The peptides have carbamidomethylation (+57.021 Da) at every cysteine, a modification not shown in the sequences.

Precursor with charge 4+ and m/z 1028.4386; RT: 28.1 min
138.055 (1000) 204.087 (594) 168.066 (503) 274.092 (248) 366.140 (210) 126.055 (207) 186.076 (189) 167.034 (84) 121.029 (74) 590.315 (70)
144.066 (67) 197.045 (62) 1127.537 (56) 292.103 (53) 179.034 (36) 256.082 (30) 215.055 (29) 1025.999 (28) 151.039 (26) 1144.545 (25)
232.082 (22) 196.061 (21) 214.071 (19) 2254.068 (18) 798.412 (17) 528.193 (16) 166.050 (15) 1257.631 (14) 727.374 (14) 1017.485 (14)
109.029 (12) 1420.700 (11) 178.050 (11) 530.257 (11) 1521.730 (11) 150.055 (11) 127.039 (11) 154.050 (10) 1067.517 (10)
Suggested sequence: SSLNQTYICSVAHPASSTK plus an N-glycan near 2060 Da; its composition is open - 90%
Neutral mass: 4109.725 Da
Fragment ions:
ox HexNAc fragment 138.06
ox HexNAc fragment 144.07
ox HexNAc-2H2O 168.07
ox HexNAc-H2O 186.08
ox HexNAc 204.09
ox NeuAc-H2O 274.09
ox NeuAc 292.10
ox HexHexNAc 366.14
ox Hex2HexNAc 528.19
b5 530.26
y6 590.32
y7 727.37
y8 798.41
Y0++ 1026.00
y11 1144.55
y12 1257.63
y13 1420.70
y14 1521.73
Y1 2254.07

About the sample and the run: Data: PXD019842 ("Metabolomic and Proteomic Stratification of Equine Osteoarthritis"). The sample derives from Equus caballus. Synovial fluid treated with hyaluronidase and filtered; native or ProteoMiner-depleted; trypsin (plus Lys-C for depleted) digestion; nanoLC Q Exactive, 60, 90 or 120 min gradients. The protease used was trypsin. Analysis was carried out on Q Exactive.